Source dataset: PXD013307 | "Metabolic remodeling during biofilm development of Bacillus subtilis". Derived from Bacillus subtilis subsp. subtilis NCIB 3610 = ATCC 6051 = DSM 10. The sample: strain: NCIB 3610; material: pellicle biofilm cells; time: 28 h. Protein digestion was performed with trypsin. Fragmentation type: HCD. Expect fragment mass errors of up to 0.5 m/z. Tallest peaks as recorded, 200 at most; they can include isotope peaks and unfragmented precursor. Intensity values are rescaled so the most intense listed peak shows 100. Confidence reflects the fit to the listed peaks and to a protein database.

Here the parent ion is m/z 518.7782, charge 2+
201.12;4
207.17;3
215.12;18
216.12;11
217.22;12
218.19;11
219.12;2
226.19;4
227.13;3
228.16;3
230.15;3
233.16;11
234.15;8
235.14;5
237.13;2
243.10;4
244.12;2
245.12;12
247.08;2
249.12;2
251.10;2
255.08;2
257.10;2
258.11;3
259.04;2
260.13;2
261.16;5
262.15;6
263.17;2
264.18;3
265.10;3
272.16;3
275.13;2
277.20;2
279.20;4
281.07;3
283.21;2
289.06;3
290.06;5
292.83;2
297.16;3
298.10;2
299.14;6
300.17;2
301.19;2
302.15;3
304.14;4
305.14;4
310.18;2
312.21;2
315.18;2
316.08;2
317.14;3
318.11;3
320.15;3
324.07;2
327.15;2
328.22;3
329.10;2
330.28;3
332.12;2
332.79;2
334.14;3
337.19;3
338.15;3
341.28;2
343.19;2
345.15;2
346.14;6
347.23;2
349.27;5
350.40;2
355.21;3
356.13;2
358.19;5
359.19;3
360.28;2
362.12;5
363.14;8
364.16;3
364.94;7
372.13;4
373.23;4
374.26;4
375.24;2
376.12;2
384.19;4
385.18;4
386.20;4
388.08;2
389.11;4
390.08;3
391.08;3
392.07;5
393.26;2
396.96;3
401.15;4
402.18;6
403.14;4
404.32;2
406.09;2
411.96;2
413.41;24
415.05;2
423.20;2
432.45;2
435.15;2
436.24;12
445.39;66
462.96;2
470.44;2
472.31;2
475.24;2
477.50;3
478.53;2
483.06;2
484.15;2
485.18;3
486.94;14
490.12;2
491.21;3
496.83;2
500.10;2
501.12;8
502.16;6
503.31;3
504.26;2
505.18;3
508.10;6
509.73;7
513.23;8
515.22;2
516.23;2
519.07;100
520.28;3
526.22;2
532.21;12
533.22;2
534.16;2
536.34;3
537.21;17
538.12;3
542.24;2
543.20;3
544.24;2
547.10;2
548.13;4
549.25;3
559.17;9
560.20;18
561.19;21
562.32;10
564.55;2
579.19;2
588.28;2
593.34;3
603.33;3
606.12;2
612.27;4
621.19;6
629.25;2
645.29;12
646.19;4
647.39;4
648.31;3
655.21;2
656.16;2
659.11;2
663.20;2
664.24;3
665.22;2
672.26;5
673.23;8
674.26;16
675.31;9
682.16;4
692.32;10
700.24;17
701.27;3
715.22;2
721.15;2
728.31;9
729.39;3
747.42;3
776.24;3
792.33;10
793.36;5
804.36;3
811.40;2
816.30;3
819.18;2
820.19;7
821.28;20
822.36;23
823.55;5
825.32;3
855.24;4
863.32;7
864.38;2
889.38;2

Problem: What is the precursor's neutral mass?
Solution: Result 1035.542 Da; calc: (m/z − 1.00728) × 2.

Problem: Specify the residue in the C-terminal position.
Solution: Lysine (K)

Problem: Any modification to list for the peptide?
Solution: Yes, oxidation on M3.

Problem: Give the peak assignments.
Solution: 346.14 y4, 532.21 y6 +SV, 645.29 y7 +I, 792.33 y8 +M[Oxidation], 245.12 b2 +FP, 505.18 b4 +M[Oxidation]I, 673.23 b6-H2O, 217.22 a2, 445.39 y5 or y9++, 509.73 precursor-H2O++, 533.22 y6 M+1, 646.19 y7 M+1, 793.36 y8 M+1

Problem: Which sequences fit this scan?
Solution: FPM[Oxidation]ISVGAAK
Confidence in the match: 99%
Runners-up: none in contention